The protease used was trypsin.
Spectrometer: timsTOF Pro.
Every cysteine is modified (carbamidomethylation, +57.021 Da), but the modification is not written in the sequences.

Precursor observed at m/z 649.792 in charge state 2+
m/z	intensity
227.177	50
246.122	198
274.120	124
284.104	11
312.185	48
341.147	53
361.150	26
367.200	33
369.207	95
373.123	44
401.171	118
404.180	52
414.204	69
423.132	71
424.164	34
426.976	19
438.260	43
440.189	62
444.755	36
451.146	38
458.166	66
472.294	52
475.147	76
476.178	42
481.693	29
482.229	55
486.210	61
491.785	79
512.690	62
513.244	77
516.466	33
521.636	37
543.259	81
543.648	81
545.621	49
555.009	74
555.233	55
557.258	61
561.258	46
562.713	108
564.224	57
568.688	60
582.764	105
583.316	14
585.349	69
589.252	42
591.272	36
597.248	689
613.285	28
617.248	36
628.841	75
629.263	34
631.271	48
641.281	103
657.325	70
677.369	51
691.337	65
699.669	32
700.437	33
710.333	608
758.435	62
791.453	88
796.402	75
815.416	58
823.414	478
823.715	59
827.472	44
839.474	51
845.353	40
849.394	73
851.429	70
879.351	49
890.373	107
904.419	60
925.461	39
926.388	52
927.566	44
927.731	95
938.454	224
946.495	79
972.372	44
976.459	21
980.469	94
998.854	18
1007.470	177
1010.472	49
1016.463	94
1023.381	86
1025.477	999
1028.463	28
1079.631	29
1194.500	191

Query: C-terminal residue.
The residue is lysine (K).

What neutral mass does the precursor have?
1297.569 Da, obtained as 2 × (m/z − 1.00728).

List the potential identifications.
SWSDLLN[+0.9840]GDYK
Assignment confidence: almost certain, 98%
Alternative assignments: none

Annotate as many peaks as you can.
482.23  y4
597.25  y5
710.33  y6
823.41  y7
938.45  y8
1025.48  y9
513.24  y9(2+)
274.12  b2
361.15  b3
476.18  b4
589.25  b5
1007.47  y9-H2O
458.17  b4-H2O
246.12  a2
641.28  parent-NH3(2+)
227.18  int. LL
451.15  int. N[+0.9840]GDY

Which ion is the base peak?
m/z 1025.477 is due to y9, that is, the last 9 residues (SDLLNGDYK), charge 1+.

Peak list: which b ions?
b2, b3, b4 and b5.

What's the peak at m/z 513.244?
What appears at m/z 513.244 is y9(2+), namely the last 9 residues (SDLLNGDYK), charge 2+.